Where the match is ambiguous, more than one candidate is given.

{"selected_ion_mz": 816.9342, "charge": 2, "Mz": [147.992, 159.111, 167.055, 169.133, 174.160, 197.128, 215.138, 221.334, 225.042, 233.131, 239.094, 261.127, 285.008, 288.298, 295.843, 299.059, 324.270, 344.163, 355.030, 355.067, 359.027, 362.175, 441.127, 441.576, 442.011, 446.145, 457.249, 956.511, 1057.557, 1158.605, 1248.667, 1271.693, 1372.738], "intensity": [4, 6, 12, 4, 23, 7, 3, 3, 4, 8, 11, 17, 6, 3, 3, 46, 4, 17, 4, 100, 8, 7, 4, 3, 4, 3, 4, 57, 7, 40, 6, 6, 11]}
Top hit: M(ox)LTITTPASAAEIAAR
Certainty: 90%
PTMs: oxidation on M1
Precursor mass error: -0.9 ppm
Bonds covered: 5 of 15
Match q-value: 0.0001
Taxon: Caenorhabditis elegans
Assignments: y10 = 956.51; y11 = 1057.56; y12 = 1158.61; y13 = 1271.69; y14 = 1372.74; b2 = 261.13; b3 = 362.18; b2-CH4SO = 197.13; b3-H2O = 344.16; b4-H2O = 457.25; a2 = 233.13

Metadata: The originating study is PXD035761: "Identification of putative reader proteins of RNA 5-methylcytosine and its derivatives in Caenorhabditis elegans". The sample was sourced from Caenorhabditis elegans. Sample details: material: whole worm lysate, RNA bait pulldown; time: gravid adult; medium: NGM plates with E. coli HB101. Proteolysis was carried out with trypsin. The mass spectrometer used for acquisition was Q Exactive. Fragment m/z values are singly charged equivalents where a charge could be assigned, and as recorded otherwise.